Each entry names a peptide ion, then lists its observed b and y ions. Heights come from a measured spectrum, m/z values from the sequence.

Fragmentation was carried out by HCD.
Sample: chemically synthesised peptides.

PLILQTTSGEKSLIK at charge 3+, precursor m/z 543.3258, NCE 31
147.113 49 y1
211.144 93 b2
260.197 22 y2
324.228 38 b3
387.740 7 y7 2+
431.256 13 y8 2+
437.312 13 b4
460.313 7 y4
481.779 9 y9 2+
532.303 13 y10 2+
565.371 9 b5
588.408 7 y5
596.333 38 y11 2+
628.348 11 b12 2+
652.875 76 y12 2+
666.419 5 b6
709.417 100 y13 2+
741.432 25 b14 2+
765.959 45 y14 2+
774.472 27 y7
861.504 45 y8
962.552 24 y9
1063.599 35 y10
1191.658 11 y11
1304.742 4 y12
1368.773 4 b13

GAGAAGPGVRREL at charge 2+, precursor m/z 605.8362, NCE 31
129.066 22 b2
186.087 44 b3
257.124 56 b4
328.162 56 b5
385.183 22 b6
413.748 22 y7 2+
417.246 33 y3
442.259 33 y8 2+
475.768 56 b11 2+
477.778 22 y9 2+
513.296 11 y10 2+
540.289 100 b12 2+
541.807 33 y11 2+
954.548 11 y9

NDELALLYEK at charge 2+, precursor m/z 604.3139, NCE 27
147.113 10 y1
230.077 100 b2
276.155 14 y2
359.120 86 b3
425.258 2 y7 2+
439.219 42 y3
472.204 19 b4
543.241 10 b5
552.303 46 y4
656.325 5 b6
665.387 46 y5
736.424 96 y6
769.409 2 b7
849.508 59 y7
978.551 41 y8
1093.578 9 y9

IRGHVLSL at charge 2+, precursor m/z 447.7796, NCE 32
110.071 1 Imm-H
132.102 12 y1
219.134 27 y2
232.640 15 b4 2+
270.192 2 b2
282.174 29 b5 2+
332.218 2 y3
338.716 11 b6 2+
382.232 11 b7 2+
464.273 100 b4
563.341 70 b5
676.425 19 b6
763.457 3 b7
781.468 4 y7

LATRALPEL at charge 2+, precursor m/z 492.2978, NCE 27
132.102 21 y1
185.128 6 b2
261.145 2 y2
313.703 5 b6 2+
358.197 42 y3
362.229 16 b7 2+
426.751 4 b8 2+
442.277 3 b4
471.281 1 y4
513.314 8 b5
626.398 100 b6
799.467 17 y7
852.494 52 b8
870.504 9 y8

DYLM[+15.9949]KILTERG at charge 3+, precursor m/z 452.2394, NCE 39
232.140 21 y2
279.098 15 b2
361.183 16 y3
392.182 8 b3
408.751 6 y7 2+
462.231 70 y4
482.268 8 y8 2+
575.315 100 y5
688.399 58 y6
816.494 37 y7

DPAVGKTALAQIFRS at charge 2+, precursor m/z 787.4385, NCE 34
106.050 2 y1
213.087 27 b2
262.151 3 y2
284.124 100 b3
383.193 17 b4
409.219 7 y3
440.214 9 b5
522.303 5 y4
567.835 5 y10 2+
596.346 5 y11 2+
645.880 10 y12 2+
650.362 7 y5
669.357 3 b7
681.399 5 y13 2+
721.399 23 y6
729.925 53 y14 2+
740.394 2 b8
834.483 18 y7
853.478 3 b9
905.520 26 y8
1006.568 55 y9
1134.663 13 y10
1191.684 67 y11
1290.753 13 y12
1361.790 5 y13

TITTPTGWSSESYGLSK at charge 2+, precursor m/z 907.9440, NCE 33
147.113 7 y1
215.139 100 b2
234.145 29 y2
316.187 29 b3
347.229 7 y3
404.250 26 y4
417.234 6 b4
567.314 16 y5
651.304 2 y12 2+
654.346 31 y6
699.830 71 y13 2+
750.354 11 y14 2+
783.388 19 y7
858.436 1 b8
870.420 23 y8
957.452 52 y9
1143.532 17 y10
1200.553 35 y11
1301.601 19 y12
1398.654 97 y13
1499.701 11 y14
1600.749 12 y15

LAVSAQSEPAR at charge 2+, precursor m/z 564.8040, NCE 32
175.119 6 y1
185.128 81 b2
284.197 12 b3
343.209 34 y3
344.175 4 y6 2+
371.229 5 b4
379.693 3 y7 2+
423.209 3 y8 2+
442.266 2 b5
472.251 11 y4
472.743 7 y9 2+
559.283 44 y5
687.342 39 y6
758.379 37 y7
845.411 100 y8
944.480 32 y9
1015.517 10 y10

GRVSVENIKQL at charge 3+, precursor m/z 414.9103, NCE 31
132.102 79 y1
214.130 18 b2
260.160 20 y2
388.255 60 y3
400.230 100 b4
499.299 97 b5
501.340 24 y4
556.315 19 b10 2+
615.382 15 y5
628.341 59 b6
742.384 53 b7
855.468 19 b8

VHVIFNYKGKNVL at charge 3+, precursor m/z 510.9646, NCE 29
132.102 13 y1
231.170 7 y2
237.135 100 b2
329.716 3 y6 2+
336.203 29 b3
411.248 3 y7 2+
449.287 10 b4
468.269 4 y8 2+
530.330 18 y5
541.803 18 y9 2+
593.840 5 b10 2+
596.355 7 b5
598.345 24 y10 2+
647.880 57 y11 2+
650.862 12 b11 2+
658.425 10 y6
700.396 3 b12 2+
710.398 9 b6
716.409 7 y12 2+
821.488 4 y7
873.462 3 b7
935.531 5 y8
1082.599 10 y9
1195.683 1 y10